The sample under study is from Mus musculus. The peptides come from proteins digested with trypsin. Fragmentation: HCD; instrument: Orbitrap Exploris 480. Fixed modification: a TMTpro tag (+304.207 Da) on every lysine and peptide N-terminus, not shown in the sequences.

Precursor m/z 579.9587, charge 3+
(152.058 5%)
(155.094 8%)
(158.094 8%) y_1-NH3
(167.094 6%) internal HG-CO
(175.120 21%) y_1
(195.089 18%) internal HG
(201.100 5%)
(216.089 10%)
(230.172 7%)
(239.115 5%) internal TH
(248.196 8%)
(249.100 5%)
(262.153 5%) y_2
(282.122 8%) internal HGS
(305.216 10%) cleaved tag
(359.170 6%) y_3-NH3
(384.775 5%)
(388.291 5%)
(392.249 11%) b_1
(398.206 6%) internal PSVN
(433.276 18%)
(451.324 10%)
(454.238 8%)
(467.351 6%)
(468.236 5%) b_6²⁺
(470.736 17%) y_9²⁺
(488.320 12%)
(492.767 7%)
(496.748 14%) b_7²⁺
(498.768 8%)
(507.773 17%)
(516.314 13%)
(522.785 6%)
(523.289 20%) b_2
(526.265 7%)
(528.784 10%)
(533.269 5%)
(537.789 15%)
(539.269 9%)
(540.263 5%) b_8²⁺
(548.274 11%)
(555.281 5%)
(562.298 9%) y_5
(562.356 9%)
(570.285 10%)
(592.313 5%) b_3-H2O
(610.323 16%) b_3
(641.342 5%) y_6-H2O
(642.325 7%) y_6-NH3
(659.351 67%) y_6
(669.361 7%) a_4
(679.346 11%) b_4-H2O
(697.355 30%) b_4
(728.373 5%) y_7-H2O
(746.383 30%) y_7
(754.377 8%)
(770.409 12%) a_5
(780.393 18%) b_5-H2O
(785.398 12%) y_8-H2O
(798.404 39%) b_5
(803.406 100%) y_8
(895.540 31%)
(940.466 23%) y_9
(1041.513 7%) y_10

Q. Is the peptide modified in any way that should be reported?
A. Nope.

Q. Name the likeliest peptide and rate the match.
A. SMSSTHGSPSVNSR
Match confidence: 99%

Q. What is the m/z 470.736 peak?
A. That peak, m/z 470.736, is y_9²⁺: the last 9 residues (HGSPSVNSR), charge 2+.